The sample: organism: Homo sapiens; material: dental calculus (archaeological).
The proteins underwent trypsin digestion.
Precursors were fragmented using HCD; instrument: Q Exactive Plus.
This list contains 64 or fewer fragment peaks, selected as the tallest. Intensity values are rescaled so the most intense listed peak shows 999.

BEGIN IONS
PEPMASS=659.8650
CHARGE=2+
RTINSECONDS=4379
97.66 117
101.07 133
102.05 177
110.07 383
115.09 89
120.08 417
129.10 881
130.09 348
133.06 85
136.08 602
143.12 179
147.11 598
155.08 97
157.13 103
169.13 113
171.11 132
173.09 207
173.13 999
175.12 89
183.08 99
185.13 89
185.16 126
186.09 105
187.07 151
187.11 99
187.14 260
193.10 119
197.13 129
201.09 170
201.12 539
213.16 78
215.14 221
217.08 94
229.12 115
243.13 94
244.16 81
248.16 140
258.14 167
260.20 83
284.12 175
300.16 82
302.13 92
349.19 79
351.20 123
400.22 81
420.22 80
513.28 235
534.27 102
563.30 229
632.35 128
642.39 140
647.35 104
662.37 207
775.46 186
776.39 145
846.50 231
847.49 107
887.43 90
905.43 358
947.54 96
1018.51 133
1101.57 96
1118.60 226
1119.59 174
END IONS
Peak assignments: 147.11: y(1) +K | 248.16: y(2) +T | 563.30: y(5) +SEV | 662.37: y(6) +V | 775.46: y(7) +L | 846.50: y(8) +A | 947.54: y(9) +T | 1118.60: y(11) +GN | 201.12: b(2) +SL | 258.14: b(3) +G | 129.10: y(1)-H2O | 130.09: y(1)-NH3 | 1101.57: y(11)-NH3 | 173.13: a(2) | 400.22: internal-NTAL | 102.05: immonium E
Putative peptide: SLGNTALVSEVTK
Estimated confidence: 99%
PTMs: none; Theoretical neutral mass: 1317.7140 Da; Bonds covered: 9 of 12; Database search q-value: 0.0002; Neutral mass: 1317.715 Da; Stretches of unproven order: S1-L2, S9-V11